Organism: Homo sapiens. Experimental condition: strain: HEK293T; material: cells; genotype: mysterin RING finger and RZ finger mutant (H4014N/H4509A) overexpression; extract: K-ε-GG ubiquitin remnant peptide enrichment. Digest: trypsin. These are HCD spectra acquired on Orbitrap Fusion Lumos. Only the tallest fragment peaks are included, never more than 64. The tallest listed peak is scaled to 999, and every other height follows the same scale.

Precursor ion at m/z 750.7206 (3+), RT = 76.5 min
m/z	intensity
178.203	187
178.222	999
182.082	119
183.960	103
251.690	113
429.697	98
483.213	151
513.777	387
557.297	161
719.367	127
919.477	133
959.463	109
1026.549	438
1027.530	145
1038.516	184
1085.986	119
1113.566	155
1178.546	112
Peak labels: y7 at 1026.549 | y7++ at 513.777 | b9 at 1038.516 | y8++ at 557.297 | y8 at 1113.566 | b4 at 483.213
Proposed peptides:
  (pyro)-QIEELKGQEVSPK(gg)VYFMK (confidence 55%)
  (pyro)-QIEELKGQEVSPKVYFMK(gg) (confidence 5%)
Measured neutral mass: 2249.140 Da